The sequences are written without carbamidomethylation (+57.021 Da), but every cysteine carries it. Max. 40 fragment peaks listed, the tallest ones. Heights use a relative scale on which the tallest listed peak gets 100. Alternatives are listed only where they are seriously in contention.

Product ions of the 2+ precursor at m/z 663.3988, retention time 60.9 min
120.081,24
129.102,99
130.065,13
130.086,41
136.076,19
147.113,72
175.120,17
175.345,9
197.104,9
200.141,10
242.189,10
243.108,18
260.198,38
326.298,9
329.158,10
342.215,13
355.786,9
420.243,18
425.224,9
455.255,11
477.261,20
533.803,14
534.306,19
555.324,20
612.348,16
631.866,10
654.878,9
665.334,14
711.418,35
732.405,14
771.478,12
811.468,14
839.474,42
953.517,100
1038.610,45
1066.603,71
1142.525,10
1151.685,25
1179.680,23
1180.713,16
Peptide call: GRDLIGVQNLIK
How sure: 0.99
Formula: C58H104N18O17; Monoisotopic mass: 1324.7827 Da; Mass error: +0.3 ppm; Backbone bonds with an ion: 8 of 11; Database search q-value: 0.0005; Observed mass: 1324.783 Da
Ion assignments:
- 129.10: y1-H2O
- 130.09: y1-NH3
- 147.11: y1
- 197.10: b2-NH3
- 242.19: y2-H2O
- 243.11: int QN
- 260.20: y2
- 329.16: b3
- 420.24: b8++
- 477.26: b9++
- 533.80: b10++
- 555.32: b5
- 612.35: b6
- 654.88: p-NH3++
- 711.42: b7
- 771.48: y7
- 839.47: b8
- 953.52: b9
- 1038.61: a10
- 1066.60: b10
- 1151.69: a11
- 1179.68: b11

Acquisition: Enzymatic digestion was performed using trypsin. Spectra were acquired on Q Exactive HF.